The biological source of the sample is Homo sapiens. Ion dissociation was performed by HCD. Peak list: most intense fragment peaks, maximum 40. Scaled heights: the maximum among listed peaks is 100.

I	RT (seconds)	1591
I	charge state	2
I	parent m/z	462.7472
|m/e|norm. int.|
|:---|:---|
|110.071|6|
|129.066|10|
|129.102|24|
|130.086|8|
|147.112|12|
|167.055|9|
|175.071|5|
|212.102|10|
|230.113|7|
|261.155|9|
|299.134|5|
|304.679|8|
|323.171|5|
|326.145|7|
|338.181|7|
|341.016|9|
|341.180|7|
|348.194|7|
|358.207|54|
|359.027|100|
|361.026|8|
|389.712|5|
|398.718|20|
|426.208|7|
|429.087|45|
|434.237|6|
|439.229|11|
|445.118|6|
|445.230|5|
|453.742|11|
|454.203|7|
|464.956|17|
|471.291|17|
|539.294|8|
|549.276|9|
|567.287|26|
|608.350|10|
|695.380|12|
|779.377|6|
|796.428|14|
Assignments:
y1 +K	147.11
y2 +N	261.16
y3 +P	358.21
y4 +L	471.29
y5 +H	608.35
y5++	304.68
y6 +S	695.38
y6++	348.19
y7 +T	796.43
y7++	398.72
y8++ +A	434.24
b2 +GA	129.07
b3 +T	230.11
b5 +SH	454.20
b6 +L	567.29
y1-H2O	129.10
y1-NH3	130.09
y3-NH3	341.18
y7-H2O++	389.71
b3-H2O	212.10
b4-H2O	299.13
b6-H2O	549.28
a5	426.21
a6	539.29
p-H2O++	453.74
internal TSH	326.15
internal SHL	338.18
internal TSHL	439.23
H immonium	110.07
Ranking:
1. GATSHLPNK: 99%
Elemental formula: C39H65N13O13 | Mass error: -2.8 ppm | Intensity explained: 62% | Protein match: PHD finger protein 19 (PHF19, Q5T6S3) | Location: 15-23 | Stretches of unproven order: none